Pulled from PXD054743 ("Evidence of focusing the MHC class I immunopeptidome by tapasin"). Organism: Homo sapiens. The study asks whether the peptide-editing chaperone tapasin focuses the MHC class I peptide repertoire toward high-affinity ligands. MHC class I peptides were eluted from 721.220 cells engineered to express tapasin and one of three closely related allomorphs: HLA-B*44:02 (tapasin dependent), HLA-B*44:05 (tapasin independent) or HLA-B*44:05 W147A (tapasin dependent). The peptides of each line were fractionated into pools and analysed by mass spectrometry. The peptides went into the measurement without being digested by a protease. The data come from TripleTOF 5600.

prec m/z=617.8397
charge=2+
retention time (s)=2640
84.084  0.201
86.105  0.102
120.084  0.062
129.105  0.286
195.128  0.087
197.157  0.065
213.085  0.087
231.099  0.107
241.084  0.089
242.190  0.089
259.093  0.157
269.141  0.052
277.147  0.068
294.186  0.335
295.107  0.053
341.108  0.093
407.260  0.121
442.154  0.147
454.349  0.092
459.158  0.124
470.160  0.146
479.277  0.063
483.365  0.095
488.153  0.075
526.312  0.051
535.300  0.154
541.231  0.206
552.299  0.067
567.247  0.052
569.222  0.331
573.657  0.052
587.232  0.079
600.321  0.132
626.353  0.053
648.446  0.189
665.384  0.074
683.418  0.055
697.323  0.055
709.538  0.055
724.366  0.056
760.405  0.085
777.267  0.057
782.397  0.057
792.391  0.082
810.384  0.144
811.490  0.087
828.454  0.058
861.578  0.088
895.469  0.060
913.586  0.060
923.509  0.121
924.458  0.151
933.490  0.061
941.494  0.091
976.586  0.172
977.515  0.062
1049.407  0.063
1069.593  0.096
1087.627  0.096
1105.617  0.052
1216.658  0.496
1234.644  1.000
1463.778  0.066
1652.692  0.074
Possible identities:
1) EEDNVKLLKF | confident, 99%
Mods: none
Error: +3.5 ppm
Explained intensity: 29%
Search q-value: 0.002
Taxon: Homo sapiens
Stretches of unproven order: D3-V5, K6-L8
Marked peaks:
- 231.099: a2
- 241.084: b2-H2O
- 259.093: b2
- 294.186: y2
- 483.365: KLLK internal
- 535.300: b9 2+
- 569.222: b5-H2O
- 587.232: b5
- 648.446: y5
- 697.323: b6-H2O
- 924.458: b8-NH3
- 941.494: b8
- 976.586: y8
- 1069.593: b9
- 1087.627: y9-H2O
- 1105.617: y9